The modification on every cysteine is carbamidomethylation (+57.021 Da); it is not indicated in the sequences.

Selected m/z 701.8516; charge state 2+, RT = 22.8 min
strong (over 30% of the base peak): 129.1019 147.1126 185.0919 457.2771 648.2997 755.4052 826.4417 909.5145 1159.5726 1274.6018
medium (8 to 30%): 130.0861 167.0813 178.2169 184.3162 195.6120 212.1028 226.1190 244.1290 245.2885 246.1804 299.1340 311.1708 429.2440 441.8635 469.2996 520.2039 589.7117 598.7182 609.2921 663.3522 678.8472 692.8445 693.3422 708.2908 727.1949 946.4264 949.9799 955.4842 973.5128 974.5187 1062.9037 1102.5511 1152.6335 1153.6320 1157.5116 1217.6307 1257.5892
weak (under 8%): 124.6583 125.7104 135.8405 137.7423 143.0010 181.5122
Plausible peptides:
#1 KN[Deamidated]GFEAPNSPNVK | 99%
Modified residues: deamidation on N2; Error: -0.1 ppm; Matched intensity: 64%; Cleavages seen: 9 of 12; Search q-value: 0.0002; Taxon: Flavobacterium johnsoniae; Precursor neutral mass: 1401.689 Da; Order taken from the database: P7-S9, P10-N11
Peak annotations: 147.1126 y1+; 246.1804 y2+; 457.2771 y4+; 755.4052 y7+; 826.4417 y8+; 955.4842 y9+; 1102.5511 y10+; 1159.5726 y11+; 1274.6018 y12+; 244.1290 b2+; 648.2997 b6+; 946.4264 b9+; 1157.5116 b11+; 129.1019 y1-H2O+; 130.0861 y1-NH3+; 226.1190 b2-H2O+; 692.8445 parent-H2O++; 693.3422 parent-NH3++; 167.0813 internal SP-H2O; 185.0919 internal SP; 212.1028 internal PN; 299.1340 internal PNS; 311.1708 internal PNV

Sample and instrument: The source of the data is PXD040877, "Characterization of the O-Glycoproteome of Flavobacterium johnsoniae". Sample source (organism): Flavobacterium johnsoniae UW101. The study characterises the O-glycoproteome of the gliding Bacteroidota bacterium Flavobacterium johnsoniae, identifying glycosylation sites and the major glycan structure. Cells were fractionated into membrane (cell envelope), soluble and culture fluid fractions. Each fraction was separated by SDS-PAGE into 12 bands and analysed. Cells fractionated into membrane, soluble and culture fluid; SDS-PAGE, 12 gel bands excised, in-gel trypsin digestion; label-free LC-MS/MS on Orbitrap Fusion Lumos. Recorded for this sample: strain: UW101; extract: SDS-PAGE gel bands, trypsin digest. Enzyme used for proteolysis: trypsin. The instrument was Orbitrap Fusion Lumos.